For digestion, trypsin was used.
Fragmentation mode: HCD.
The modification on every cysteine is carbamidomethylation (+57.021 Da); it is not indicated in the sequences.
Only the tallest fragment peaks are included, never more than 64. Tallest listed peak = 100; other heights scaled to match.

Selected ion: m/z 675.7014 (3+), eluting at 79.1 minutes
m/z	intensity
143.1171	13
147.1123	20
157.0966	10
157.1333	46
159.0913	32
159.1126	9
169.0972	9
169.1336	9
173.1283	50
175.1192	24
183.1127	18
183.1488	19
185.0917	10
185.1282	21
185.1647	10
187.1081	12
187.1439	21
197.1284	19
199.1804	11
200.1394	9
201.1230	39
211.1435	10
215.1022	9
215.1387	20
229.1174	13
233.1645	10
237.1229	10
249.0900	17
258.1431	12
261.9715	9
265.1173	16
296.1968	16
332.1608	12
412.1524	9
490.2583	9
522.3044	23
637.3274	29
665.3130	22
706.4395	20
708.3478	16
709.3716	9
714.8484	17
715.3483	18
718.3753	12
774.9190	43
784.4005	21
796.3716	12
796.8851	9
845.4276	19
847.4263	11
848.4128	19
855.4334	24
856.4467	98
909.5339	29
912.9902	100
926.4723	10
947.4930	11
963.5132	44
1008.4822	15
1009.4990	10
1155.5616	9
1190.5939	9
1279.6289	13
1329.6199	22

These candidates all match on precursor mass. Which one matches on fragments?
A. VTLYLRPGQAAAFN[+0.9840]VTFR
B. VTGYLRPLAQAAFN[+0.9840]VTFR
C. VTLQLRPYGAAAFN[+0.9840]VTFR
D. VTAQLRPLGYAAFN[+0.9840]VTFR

Answer: A, VTLYLRPGQAAAFN[+0.9840]VTFR. Matched b and y ions per candidate: 13 for A, 10 for B, 10 for C and 9 for D.

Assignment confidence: 99%
Ions assigned:
912.9902  y16++
856.4467  y15++
173.1283  a2
963.5132  y17++
774.9190  y14++
201.1230  b2
637.3274  y5
175.1192  y1
855.4334  y7
522.3044  y4
784.4005  y6
187.1439  int TL-CO
215.1387  int TL
197.1284  int TL-H2O
183.1127  b2-H2O
296.1968  b3-H2O
1279.6289  y12
187.1081  int N[+0.9840]V-CO
718.3753  y13++
926.4723  y8
215.1022  int N[+0.9840]V
490.2583  y9-H2O++
709.3716  y13-H2O++